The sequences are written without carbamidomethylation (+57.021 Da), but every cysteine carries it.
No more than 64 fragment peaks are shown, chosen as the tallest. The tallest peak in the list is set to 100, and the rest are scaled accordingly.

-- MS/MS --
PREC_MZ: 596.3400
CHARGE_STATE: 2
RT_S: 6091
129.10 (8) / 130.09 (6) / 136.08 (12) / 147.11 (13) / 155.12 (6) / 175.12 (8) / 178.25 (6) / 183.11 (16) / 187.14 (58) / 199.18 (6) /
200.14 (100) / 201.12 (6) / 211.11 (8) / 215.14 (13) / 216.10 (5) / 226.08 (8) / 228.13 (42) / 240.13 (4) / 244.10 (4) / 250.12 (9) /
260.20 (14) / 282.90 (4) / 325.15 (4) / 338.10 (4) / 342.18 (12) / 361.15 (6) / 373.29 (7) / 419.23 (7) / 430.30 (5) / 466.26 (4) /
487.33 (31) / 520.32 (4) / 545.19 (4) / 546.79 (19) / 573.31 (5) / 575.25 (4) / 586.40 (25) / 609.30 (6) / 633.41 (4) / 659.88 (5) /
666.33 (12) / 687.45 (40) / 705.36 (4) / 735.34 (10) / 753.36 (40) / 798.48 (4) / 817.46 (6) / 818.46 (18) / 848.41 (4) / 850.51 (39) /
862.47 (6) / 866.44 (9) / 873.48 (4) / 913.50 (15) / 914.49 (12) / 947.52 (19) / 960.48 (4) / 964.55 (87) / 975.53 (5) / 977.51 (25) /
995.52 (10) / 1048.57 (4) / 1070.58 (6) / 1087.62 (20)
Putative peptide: NLNYTVGGLIK
Assignment confidence: almost certain, 99%
Could also be: nothing close
PTMs: none; Error: -0.4 ppm; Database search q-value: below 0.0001; Protein: Twitchin (unc-22, Q23551); Residues: 5286-5296; Protein's organism: Caenorhabditis elegans; Measured neutral mass: 1190.665 Da
Ion assignments:
m/z 129.10: y1-18
m/z 130.09: y1-17
m/z 136.08: imm. Y
m/z 147.11: y1
m/z 183.11: int TV-18
m/z 200.14: a2
m/z 201.12: int TV
m/z 211.11: b2-17
m/z 228.13: b2
m/z 260.20: y2
m/z 325.15: b3-17
m/z 342.18: b3
m/z 373.29: y3
m/z 430.30: y4
m/z 487.33: y5
m/z 586.40: y6
m/z 687.45: y7
m/z 705.36: b6
m/z 850.51: y8
m/z 947.52: y9-17
m/z 964.55: y9

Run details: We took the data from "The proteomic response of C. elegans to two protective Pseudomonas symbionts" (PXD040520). The sample was taken from Caenorhabditis elegans. The sample: material: whole body; genotype: wild type; treatment: Escherichia coli OP50 (control); time: 12 h post L4 (young adult); medium: peptone-free medium plates. Protease for the digest: trypsin. Data were collected with HCD fragmentation on Orbitrap Fusion Lumos.